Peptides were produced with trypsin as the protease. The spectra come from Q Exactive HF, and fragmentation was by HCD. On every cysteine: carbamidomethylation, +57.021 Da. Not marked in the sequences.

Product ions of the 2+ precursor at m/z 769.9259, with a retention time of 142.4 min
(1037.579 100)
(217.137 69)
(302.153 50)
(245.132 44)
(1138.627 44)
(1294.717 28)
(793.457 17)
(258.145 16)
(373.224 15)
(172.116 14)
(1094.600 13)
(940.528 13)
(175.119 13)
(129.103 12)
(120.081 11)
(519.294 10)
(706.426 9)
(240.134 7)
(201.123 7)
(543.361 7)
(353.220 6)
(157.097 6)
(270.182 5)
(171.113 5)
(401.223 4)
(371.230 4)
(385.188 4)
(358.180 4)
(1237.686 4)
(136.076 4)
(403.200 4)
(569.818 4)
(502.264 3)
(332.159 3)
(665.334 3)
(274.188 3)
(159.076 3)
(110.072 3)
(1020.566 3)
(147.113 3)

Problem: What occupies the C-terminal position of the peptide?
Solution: Arginine (R)

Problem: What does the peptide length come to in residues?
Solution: Number of residues: 14.

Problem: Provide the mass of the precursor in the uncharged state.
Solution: A neutral mass of 1537.837 Da follows from (m/z − 1.00728) × 2.

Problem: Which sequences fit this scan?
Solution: MLGVTPFSYGLVVR (confidence 0.99)

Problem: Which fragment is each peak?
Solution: y1 175.119, y2 274.188, y5 543.361, y6 706.426, y7 793.457, y8 940.528, y9 1037.579, y9 2+ 519.294, y10 1138.627, y10 2+ 569.818, y11 1237.686, y12 1294.717, b2 245.132, b3 302.153, b4 401.223, a2 217.137, internal GV-CO 129.103, internal GV 157.097, internal LG 171.113, internal VT 201.123, internal GVT-H2O 240.134, internal GVT 258.145, internal LGV 270.182, internal PFS 332.159, internal LGVT 371.230, internal PFSYGL 665.334, F immonium 120.081, Y immonium 136.076

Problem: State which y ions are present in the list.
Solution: y1, y2, y5, y6, y7, y8, y9, y10, y11 and y12.

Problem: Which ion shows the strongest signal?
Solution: At m/z 1037.579: y9, corresponding to the last 9 residues (PFSYGLVVR), charge 1+.

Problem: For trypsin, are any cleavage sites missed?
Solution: Missed cleavages: none.

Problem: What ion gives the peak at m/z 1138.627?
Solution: Peak at m/z 1138.627, assigned y10: the last 10 residues (TPFSYGLVVR), charge 1+.